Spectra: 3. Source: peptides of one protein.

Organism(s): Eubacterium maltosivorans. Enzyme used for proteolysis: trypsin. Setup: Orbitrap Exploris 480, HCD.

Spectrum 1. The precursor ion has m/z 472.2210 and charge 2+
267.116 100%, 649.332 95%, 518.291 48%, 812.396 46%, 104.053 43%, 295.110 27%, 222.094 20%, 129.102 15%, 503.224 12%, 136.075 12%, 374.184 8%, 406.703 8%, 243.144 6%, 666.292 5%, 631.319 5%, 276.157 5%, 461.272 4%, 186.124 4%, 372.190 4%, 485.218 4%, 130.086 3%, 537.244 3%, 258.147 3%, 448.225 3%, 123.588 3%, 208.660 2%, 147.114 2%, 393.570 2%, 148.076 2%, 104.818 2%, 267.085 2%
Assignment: MYMGGKEK (prob. 0.99)
Ions assigned:
104.05: Imm-M
129.10: y1-H2O
130.09: y1-NH3
136.08: Imm-Y
147.11: y1
186.12: internal GK
243.14: internal GGK
258.15: y2-H2O
267.12: a2
276.16: y2
295.11: b2
372.19: internal GGKE
374.18: internal MGGK
406.70: y7++
461.27: y4
518.29: y5
631.32: y6-H2O
649.33: y6
812.40: y7

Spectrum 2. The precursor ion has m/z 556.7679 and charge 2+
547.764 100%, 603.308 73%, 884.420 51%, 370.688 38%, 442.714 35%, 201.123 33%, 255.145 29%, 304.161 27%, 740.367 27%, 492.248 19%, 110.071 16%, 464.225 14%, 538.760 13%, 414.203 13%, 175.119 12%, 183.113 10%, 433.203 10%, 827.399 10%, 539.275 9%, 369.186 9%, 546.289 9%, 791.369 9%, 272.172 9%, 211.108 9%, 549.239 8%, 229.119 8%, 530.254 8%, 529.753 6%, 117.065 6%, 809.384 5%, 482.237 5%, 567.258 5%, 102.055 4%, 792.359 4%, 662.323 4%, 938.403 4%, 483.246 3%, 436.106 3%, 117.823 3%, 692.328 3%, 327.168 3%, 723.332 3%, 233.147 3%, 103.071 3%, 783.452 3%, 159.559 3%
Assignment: EVGSHGIEER (prob. 0.99)
Ions assigned:
102.06: a1
110.07: Imm-H
175.12: y1
201.12: a2
211.11: b2-H2O
229.12: b2
304.16: y2
370.69: y6++
414.20: y7++
433.20: y3
442.71: y8++
483.25: y9-H2O++
492.25: y9++
546.29: y4
547.76: p-H2O++
549.24: b6-H2O
603.31: y5
662.32: b7-H2O
740.37: y6
791.37: b8-H2O
809.38: b8
827.40: y7
884.42: y8

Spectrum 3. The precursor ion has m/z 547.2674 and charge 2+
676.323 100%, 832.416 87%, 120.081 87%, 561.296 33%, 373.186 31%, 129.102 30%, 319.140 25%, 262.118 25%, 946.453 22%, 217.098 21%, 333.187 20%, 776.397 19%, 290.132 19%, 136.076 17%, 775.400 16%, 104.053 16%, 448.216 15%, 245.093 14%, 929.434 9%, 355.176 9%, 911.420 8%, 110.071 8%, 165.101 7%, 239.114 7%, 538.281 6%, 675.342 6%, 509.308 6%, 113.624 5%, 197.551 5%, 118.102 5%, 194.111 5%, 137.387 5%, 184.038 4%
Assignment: FNGVDLDSAR (prob. 0.99)
Ions assigned:
120.08: Imm-F
245.09: b2-NH3
262.12: b2
319.14: b3
333.19: y3
448.22: y4
561.30: y5
676.32: y6
775.40: y7
832.42: y8
929.43: y9-NH3
946.45: y9

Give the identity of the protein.
Serine--tRNA ligase (CPZ25_006540, A0A4P9C692).

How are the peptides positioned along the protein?
FNGVDLDSAR (151-160), EVGSHGIEER (267-276), MYMGGKEK (417-424).

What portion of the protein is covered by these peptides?
7% of the sequence (28 out of 426 residues).